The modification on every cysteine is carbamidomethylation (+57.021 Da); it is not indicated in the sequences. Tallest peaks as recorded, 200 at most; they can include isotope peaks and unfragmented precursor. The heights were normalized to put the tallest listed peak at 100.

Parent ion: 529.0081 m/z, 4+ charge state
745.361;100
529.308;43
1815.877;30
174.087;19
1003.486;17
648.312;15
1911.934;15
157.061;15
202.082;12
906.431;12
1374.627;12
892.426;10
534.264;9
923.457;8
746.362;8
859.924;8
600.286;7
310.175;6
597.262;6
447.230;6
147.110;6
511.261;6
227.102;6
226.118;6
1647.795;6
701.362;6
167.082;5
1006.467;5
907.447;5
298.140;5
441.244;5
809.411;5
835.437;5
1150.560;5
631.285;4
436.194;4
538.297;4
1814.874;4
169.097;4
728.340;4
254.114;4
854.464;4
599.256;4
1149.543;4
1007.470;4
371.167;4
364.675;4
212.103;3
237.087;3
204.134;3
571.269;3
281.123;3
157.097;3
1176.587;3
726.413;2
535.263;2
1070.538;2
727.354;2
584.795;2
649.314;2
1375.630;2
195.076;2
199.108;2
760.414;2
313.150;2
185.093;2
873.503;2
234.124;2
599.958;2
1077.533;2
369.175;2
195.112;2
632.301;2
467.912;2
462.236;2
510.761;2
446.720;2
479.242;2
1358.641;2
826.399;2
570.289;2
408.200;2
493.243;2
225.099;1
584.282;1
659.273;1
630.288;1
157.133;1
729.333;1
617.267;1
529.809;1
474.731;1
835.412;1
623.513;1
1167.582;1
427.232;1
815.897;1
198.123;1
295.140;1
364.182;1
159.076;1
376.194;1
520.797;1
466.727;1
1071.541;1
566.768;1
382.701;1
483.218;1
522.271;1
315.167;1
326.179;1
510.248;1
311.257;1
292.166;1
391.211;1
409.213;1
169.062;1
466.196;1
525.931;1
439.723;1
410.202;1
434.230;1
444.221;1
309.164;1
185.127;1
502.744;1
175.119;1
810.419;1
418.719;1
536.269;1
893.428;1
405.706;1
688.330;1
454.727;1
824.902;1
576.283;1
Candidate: NSPPAGSKPEAANFPNSHYK (confidence 99%)
Modified residues: none | Protein: glycogenin glucosyltransferase (SMACR_06637, A0A8S8ZK61) | Residues: 309-328 | Neutral mass: 2112.003 Da | Stretches of unproven order: N1-S2, P4-K8, E10-A12
What each peak is:
745.361: y6
174.087: a2
648.312: y5
1911.934: y18
202.082: b2
1374.627: y12
892.426: y7
534.264: y4
746.362: y6+i
310.175: y2
447.230: y3
147.110: y1
227.102: PE internal
226.118: PAG internal
167.082: SP-18 internal
1006.467: y8
298.140: PEA internal
441.244: PAGSK internal
631.285: y5-17
436.194: PNSH internal
538.297: PPAGSK internal
1814.874: y17
169.097: PA internal
728.340: y6-17
599.256: PNSHY internal
1007.470: y8+i
364.675: y6-17^2
212.103: PN internal
281.123: b3-18
157.097: SP-28 internal
535.263: y4+i
727.354: y6-18
649.314: y5+i
1375.630: y12+i
199.108: PE-28 internal
313.150: PAGS internal
185.093: SP internal
369.175: PEAA internal
195.112: PP internal
446.720: y7^2
225.099: SH internal
630.288: y5-18
474.731: b10-17^2
364.182: y6-18^2
483.218: PEAAN internal
510.248: b11-17^2
292.166: y2-18
410.202: b9-17^2
418.719: b9^2
536.269: y4+2i
893.428: y7+i
824.902: b17-18^2

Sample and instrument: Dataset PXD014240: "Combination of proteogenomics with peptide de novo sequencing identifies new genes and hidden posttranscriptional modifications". The sample analysed here came from Sordaria macrospora. Recorded for this sample: strain: R19027 (wild type); genotype: wild type; genome: PRJNA391581; material: mycelium; time: 7 days; medium: BMM liquid medium; method: trypsin digestion, pH 8. The sample was digested using trypsin.